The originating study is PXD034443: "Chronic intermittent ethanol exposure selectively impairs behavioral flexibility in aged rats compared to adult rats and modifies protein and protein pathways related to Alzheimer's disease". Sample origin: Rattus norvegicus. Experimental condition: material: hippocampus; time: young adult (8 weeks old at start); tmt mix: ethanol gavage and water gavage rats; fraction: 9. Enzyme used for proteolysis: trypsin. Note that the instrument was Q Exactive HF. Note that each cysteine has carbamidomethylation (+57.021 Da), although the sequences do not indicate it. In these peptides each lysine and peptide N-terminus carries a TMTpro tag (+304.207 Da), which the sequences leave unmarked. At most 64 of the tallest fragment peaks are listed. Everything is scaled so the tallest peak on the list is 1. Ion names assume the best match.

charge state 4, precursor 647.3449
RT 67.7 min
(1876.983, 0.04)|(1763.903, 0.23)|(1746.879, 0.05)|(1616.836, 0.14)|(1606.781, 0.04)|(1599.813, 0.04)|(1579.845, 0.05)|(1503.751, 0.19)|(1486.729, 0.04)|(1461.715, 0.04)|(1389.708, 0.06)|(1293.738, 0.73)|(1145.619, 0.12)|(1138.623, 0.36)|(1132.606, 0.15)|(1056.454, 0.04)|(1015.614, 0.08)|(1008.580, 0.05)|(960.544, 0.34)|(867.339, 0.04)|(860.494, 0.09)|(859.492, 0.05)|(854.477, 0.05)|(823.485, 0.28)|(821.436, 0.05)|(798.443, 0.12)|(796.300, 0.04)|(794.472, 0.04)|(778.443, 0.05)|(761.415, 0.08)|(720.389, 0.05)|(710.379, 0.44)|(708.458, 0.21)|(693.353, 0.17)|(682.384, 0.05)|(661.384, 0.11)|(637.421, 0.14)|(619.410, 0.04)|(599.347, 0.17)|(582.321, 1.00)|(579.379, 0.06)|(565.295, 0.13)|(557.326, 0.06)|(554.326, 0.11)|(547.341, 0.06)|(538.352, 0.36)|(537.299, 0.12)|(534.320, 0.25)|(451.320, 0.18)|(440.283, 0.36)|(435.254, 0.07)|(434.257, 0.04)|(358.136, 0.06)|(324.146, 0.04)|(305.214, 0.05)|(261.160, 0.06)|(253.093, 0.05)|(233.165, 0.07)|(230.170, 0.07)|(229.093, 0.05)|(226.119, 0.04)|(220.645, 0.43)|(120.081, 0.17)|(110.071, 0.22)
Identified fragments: y1+ 451.320, y2+ 538.352, y3+ 637.421, y4+ 708.458, y5+ 823.485, y6+ 960.544, y9+ 1389.708, y10+ 1503.751, y11+ 1616.836, y13+ 1876.983, b2+ 582.321, b3+ 710.379, y3-H2O+ 619.410, y10-NH3+ 1486.729, y11-NH3+ 1599.813, b2-NH3+ 565.295, b3-NH3+ 693.353, a1+ 440.283, a2+ 554.326, a3+ 682.384, int NN 229.093, int LF-CO 233.165, int HD 253.093, int LF 261.160, int WH 324.146, int NNE 358.136, imm H 110.071, imm F 120.081, tag ion 305.214
Rank 1: YNQLFINNEWHDAVSK
How sure: 0.99
PTMs: only the fixed ones | Formula: C106[13C]14H178N26[15N]4O33 | Share of listed intensity explained: 55% | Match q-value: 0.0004 | Species: Rattus norvegicus | Observed mass: 2585.350 Da